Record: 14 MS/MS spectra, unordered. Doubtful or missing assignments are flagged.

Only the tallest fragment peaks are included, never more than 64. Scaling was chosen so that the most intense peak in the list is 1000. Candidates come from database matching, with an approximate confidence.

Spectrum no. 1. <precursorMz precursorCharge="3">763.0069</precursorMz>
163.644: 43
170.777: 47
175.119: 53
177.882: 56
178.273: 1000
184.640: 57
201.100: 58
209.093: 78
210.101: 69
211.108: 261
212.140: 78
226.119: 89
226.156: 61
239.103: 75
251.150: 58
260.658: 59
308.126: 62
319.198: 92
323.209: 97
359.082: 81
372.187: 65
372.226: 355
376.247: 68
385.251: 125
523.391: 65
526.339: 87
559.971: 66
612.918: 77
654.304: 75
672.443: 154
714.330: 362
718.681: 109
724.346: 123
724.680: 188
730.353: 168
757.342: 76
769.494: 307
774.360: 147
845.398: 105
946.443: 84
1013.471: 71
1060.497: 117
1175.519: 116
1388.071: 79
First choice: no confident match
Measured neutral mass: 2285.999 Da

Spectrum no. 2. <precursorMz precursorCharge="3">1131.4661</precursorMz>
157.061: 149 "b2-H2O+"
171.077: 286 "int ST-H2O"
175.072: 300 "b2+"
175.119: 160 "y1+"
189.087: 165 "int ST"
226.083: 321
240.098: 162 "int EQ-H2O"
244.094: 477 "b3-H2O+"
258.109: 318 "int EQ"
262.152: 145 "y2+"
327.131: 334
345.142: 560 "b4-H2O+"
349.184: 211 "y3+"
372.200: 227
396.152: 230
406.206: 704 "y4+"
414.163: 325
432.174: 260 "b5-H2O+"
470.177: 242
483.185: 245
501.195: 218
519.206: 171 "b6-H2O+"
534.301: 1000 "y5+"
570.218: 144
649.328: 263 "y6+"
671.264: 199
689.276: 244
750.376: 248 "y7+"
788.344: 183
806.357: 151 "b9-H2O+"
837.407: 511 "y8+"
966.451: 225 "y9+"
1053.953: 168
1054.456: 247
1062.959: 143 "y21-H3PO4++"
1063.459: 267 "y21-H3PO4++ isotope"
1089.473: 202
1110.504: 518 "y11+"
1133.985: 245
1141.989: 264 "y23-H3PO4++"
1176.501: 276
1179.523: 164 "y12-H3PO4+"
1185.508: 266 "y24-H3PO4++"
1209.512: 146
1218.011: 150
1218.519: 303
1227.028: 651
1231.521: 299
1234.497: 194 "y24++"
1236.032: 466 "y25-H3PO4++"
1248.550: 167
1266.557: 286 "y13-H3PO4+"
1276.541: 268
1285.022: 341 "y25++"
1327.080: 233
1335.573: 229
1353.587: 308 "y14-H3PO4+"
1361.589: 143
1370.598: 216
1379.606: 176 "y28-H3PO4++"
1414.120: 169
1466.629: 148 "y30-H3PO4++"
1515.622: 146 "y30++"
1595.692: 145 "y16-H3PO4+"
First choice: SSSTSSSTVTSSAGSEQQNQSSS[Phospho]GSESTDKGSSR
Conf.: likely, 70%
Other candidates: SSSTSSSTVTSSAGSEQQNQSSSGS[Phospho]ESTDKGSSR (unlikely, 15%); SSSTSSSTVTSSAGSEQQNQSS[Phospho]SGSESTDKGSSR (unlikely, 5%)
The doubt is over which residue is modified.
Measured neutral mass: 3391.376 Da

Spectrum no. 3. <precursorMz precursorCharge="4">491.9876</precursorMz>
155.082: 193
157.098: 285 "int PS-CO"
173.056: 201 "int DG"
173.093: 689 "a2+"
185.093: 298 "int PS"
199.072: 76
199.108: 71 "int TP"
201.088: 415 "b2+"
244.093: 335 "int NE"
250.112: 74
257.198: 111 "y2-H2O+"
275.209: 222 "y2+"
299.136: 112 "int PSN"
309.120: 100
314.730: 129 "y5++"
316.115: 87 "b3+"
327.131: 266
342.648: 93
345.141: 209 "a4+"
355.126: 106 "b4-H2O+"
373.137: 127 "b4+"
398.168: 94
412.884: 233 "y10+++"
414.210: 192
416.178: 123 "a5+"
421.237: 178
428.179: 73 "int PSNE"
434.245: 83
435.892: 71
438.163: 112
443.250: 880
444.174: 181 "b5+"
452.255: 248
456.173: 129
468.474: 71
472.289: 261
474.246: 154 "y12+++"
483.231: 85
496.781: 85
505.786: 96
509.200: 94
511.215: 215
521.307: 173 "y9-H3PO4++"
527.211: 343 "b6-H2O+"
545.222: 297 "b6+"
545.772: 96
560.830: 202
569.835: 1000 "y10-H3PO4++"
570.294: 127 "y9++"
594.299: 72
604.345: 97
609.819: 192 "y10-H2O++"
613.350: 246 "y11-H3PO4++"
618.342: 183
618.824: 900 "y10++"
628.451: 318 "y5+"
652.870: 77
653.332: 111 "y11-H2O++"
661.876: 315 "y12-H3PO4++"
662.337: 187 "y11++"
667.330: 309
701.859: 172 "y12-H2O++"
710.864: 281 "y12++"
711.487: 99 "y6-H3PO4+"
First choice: AEDGATPSPSNET[Phospho]PKKKK
Conf.: probable, 90%
Other candidates: AEDGATPSPS[Phospho]NETPKKKK (unlikely, 10%)
The doubt is over which residue is modified.
Modified residues: phosphorylation on T13
Chemical formula: C79H134N23O33P
Explained intensity: 65%
Measured neutral mass: 1963.921 Da

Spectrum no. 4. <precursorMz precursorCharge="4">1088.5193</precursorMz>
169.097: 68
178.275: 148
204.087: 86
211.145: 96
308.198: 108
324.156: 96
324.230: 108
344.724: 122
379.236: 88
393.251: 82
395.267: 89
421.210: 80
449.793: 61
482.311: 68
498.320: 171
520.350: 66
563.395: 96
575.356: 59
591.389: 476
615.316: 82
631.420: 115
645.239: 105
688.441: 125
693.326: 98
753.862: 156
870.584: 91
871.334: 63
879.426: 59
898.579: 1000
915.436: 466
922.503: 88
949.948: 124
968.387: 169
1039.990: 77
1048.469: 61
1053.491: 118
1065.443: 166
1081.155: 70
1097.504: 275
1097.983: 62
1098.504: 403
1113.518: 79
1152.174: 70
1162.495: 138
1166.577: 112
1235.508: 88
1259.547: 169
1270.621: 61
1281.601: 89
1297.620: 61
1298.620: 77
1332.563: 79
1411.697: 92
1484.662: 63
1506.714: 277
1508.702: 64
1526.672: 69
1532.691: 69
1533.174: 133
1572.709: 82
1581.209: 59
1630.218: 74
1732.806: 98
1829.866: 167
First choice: no peptide assigned
Measured neutral mass: 4350.048 Da

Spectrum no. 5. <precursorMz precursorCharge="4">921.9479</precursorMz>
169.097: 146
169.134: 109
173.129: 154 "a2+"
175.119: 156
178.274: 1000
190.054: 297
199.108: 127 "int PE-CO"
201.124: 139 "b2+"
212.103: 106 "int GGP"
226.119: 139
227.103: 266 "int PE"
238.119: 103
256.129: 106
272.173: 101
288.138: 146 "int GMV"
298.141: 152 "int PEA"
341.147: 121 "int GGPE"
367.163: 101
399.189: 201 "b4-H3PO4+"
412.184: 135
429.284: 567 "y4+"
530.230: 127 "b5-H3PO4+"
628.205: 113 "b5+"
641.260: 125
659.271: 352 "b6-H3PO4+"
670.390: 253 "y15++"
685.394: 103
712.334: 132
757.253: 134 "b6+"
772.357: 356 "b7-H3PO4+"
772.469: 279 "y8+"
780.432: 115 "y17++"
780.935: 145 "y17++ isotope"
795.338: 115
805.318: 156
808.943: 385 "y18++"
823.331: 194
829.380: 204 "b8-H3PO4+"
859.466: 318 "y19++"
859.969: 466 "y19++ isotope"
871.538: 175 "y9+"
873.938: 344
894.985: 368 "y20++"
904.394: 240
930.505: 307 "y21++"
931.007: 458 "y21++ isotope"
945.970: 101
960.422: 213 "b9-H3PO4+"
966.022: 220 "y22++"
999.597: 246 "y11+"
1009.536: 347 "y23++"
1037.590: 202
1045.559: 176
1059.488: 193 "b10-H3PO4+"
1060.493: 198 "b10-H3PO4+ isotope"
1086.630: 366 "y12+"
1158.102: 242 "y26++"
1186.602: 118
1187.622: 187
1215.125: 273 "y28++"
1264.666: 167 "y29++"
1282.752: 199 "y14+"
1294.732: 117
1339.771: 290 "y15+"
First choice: SLS[Phospho]EMEIGMVVGGPEASAAATGGYGPVSGAVSGAKPGKK
Conf.: likely, 75%
Other candidates: S[Phospho]LSEMEIGMVVGGPEASAAATGGYGPVSGAVSGAKPGKK (unlikely, 25%)
The doubt is over which residue is modified.
Measured neutral mass: 3683.762 Da

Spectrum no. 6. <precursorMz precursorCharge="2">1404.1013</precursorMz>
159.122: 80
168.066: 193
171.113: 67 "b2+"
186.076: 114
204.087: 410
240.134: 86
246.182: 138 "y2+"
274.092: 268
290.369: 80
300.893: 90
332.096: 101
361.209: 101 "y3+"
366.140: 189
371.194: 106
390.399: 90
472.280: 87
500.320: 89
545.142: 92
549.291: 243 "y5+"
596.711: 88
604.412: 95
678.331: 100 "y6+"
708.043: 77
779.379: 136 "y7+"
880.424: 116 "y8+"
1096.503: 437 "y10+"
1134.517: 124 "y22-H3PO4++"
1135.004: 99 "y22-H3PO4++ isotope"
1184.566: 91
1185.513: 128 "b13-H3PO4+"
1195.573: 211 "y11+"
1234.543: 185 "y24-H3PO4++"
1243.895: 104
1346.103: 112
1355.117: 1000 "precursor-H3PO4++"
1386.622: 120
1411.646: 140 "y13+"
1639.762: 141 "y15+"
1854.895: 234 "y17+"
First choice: GLAAEDS[Phospho]GGDSKDLSEVSETTESTDVK
Conf.: probable, 90%
Other candidates: GLAAEDSGGDS[Phospho]KDLSEVSETTESTDVK (unlikely, 5%)
The doubt is over which residue is modified.
Modified residues: phosphorylation on S7
Chemical formula: C109H180N29O55P
Explained intensity: 57%
Measured neutral mass: 2806.188 Da

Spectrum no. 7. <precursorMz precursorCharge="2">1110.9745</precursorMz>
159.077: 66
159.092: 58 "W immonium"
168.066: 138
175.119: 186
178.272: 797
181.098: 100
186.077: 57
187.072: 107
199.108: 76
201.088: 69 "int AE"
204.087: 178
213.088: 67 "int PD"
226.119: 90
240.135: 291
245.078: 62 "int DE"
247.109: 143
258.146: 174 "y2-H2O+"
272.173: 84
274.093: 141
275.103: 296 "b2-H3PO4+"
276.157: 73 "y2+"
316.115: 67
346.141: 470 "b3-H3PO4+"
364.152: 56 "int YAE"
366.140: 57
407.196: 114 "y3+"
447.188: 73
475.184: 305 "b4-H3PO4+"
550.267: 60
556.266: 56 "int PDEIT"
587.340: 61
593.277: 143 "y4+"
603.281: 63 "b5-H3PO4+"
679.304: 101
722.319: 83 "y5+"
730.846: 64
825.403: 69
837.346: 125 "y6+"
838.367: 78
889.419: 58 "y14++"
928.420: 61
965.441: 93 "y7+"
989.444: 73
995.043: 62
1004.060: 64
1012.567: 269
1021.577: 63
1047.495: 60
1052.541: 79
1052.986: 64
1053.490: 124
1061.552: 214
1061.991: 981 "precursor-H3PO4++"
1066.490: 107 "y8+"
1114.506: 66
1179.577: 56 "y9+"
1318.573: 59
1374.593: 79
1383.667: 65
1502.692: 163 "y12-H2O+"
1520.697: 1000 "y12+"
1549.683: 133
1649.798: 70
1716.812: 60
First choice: [Acetyl]-S[Phospho]YAEKPDEITKDEWMEK
Conf.: confident, 99%
Other candidates: n/a
Modified residues: acetylation on the N-terminus and phosphorylation on S1
Chemical formula: C94H142N21O37PS
Explained intensity: 50%
Measured neutral mass: 2219.934 Da

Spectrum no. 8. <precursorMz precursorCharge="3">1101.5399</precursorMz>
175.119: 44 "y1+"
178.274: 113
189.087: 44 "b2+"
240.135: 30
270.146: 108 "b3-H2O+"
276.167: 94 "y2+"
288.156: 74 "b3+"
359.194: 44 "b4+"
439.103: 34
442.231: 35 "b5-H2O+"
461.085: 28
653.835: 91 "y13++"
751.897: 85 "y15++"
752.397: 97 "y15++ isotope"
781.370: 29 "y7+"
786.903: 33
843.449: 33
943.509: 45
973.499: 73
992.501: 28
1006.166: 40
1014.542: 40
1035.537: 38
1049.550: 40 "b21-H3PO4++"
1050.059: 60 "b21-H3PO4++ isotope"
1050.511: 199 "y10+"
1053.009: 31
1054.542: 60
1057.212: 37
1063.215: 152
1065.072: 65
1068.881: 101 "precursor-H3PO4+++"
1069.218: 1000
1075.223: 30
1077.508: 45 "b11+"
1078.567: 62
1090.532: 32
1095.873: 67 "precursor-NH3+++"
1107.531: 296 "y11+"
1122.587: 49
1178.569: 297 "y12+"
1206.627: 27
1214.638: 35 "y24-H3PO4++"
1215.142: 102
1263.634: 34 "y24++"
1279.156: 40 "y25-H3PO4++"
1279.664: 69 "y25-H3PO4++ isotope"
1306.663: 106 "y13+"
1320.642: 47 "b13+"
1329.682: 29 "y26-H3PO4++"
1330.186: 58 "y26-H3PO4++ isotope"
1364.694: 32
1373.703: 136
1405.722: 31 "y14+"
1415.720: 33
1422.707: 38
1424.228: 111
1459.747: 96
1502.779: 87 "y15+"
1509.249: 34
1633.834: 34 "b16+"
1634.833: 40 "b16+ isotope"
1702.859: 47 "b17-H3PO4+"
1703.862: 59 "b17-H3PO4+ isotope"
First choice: TSVATSTEGKDKDVTLS[Phospho]PVKAGPATTTSSETR
Conf.: confident, 98%
Other candidates: n/a
Modified residues: phosphorylation on S17
Chemical formula: C133H229N38O57P
Explained intensity: 49%
Measured neutral mass: 3301.598 Da

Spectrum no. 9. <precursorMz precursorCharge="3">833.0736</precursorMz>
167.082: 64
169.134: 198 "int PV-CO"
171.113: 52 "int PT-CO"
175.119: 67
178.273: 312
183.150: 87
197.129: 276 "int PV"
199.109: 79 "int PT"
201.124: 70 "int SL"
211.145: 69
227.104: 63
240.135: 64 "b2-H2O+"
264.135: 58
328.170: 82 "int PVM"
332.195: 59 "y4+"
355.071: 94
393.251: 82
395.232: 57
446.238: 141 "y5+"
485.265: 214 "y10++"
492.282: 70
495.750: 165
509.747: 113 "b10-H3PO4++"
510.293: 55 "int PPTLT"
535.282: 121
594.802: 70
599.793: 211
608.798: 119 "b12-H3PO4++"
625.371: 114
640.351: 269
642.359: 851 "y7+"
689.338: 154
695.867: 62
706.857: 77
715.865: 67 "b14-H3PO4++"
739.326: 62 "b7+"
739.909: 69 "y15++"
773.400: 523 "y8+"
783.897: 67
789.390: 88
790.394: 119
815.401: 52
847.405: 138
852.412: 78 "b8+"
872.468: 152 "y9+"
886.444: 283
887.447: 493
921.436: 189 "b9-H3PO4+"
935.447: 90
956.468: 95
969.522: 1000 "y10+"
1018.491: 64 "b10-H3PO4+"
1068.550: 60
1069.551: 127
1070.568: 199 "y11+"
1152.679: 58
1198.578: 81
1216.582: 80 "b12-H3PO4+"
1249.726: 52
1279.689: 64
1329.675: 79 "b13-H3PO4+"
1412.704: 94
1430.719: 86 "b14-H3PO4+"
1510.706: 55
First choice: KEGSYSSLS[Phospho]PPTLTPVMPVNAGGK
Conf.: confident, 98%
Other candidates: n/a
Modified residues: phosphorylation on S9
Chemical formula: C106H174N27O38PS
Explained intensity: 54%
Measured neutral mass: 2496.199 Da

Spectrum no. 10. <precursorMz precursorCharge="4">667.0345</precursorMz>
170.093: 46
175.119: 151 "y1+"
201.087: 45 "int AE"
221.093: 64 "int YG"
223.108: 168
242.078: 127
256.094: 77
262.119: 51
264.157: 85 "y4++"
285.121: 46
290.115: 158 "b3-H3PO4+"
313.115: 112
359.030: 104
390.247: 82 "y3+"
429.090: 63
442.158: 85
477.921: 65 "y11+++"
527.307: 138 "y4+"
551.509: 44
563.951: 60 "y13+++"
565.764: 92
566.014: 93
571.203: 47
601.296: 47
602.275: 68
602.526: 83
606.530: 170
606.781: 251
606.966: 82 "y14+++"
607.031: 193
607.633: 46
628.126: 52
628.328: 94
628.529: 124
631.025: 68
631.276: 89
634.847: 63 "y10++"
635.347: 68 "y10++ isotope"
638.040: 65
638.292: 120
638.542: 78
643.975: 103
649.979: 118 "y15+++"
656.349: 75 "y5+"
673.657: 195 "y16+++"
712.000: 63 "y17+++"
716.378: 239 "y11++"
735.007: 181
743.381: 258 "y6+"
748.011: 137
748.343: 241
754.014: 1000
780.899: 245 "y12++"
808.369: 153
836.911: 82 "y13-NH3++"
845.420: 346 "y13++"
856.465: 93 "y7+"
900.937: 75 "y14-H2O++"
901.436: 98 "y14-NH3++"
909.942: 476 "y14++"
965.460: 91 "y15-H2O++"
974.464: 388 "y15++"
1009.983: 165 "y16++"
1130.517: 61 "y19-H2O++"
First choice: GS[Phospho]YGSDAEEEEYRQQLSEHSKR
Conf.: possible, 55%
Other candidates: GSYGS[Phospho]DAEEEEYRQQLSEHSKR (possible, 40%)
The doubt is over which residue is modified.
Measured neutral mass: 2664.109 Da

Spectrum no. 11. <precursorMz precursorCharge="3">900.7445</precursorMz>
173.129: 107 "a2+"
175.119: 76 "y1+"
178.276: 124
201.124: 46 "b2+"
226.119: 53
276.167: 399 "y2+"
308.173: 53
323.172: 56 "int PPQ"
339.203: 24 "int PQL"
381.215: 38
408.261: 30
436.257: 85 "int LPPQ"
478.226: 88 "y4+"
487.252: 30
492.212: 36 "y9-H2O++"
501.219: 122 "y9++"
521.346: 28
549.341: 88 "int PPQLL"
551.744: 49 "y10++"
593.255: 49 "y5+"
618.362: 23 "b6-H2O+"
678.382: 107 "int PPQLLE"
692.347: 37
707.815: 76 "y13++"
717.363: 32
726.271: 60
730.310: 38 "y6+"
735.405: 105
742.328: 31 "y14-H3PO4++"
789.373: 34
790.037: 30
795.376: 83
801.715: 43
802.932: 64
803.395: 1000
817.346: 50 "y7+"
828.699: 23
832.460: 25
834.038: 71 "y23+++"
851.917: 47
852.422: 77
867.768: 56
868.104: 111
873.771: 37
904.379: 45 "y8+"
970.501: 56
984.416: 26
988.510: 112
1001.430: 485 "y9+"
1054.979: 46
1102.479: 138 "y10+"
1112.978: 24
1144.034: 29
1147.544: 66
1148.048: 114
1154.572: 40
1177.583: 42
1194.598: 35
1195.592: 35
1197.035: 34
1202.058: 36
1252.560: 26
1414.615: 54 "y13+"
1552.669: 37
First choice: SLPPQLLEGPSS[Phospho]PSQTPSSHDSDTR
Conf.: probable, 95%
Other candidates: n/a
Modified residues: phosphorylation on S12
Chemical formula: C109H175N32O46P
Explained intensity: 44%
Measured neutral mass: 2699.212 Da

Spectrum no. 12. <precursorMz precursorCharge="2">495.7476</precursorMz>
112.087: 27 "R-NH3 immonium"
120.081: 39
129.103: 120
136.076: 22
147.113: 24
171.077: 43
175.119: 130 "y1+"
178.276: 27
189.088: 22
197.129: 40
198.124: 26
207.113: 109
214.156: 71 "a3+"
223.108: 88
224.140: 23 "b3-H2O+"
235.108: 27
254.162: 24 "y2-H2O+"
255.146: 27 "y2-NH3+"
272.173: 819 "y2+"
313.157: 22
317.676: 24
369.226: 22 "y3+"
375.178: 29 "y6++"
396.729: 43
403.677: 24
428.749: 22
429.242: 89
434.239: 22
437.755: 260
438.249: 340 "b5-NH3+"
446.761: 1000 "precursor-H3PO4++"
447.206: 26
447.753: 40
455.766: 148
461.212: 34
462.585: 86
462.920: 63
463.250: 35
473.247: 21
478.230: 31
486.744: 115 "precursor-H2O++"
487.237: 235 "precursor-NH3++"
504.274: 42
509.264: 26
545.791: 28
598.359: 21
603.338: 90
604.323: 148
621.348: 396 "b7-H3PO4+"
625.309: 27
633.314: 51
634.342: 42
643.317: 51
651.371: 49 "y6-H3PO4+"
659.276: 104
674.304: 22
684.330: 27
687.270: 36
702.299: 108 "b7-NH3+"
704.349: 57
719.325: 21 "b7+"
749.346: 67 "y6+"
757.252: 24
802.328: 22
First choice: LGARGS[Phospho]PPR
Conf.: confident, 98%
Other candidates: n/a
Modified residues: phosphorylation on S6
Chemical formula: C38H68N15O14P
Explained intensity: 59%
Measured neutral mass: 989.481 Da

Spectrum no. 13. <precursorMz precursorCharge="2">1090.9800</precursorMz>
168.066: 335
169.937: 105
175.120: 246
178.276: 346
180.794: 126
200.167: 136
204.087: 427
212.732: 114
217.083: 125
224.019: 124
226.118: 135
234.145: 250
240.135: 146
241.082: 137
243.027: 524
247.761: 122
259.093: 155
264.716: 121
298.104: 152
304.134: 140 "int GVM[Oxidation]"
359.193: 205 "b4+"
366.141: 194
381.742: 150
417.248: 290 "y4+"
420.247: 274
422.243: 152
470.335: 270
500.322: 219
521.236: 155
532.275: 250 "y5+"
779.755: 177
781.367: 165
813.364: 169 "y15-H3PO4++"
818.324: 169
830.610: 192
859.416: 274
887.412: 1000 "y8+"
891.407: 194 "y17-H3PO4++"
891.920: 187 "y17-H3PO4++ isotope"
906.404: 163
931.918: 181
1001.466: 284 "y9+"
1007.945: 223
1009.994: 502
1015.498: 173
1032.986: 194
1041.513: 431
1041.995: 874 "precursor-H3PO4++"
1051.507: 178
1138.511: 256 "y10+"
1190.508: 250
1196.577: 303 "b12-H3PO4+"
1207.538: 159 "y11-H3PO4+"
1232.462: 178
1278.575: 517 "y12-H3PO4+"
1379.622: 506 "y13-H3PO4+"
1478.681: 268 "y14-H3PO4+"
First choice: STIGVM[Oxidation]VTAS[Phospho]HNPEEDNGVK
Conf.: confident, 98%
Other candidates: n/a
Modified residues: oxidation on M6 and phosphorylation on S10
Chemical formula: C86H142N25O37PS
Explained intensity: 39%
Measured neutral mass: 2179.945 Da

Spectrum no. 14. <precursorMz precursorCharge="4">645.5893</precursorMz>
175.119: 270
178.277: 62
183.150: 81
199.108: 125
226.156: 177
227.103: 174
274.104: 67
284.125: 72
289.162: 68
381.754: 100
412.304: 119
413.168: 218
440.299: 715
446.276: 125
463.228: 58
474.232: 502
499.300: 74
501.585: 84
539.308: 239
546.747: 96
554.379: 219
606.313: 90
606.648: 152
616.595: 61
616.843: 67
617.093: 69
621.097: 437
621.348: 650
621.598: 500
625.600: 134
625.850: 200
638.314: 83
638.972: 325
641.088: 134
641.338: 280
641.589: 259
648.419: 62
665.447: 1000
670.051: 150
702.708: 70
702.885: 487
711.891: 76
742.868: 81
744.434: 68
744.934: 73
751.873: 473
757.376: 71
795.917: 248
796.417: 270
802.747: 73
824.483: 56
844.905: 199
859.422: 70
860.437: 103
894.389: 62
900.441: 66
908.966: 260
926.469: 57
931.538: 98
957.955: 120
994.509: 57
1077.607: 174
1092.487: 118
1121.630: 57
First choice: no peptide assigned
Measured neutral mass: 2578.328 Da

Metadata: Organisms in this study: Saccharomyces cerevisiae and Homo sapiens. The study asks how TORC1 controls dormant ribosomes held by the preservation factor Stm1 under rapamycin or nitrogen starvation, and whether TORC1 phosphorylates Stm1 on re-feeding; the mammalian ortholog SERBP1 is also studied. Source instrument: Orbitrap Fusion Lumos.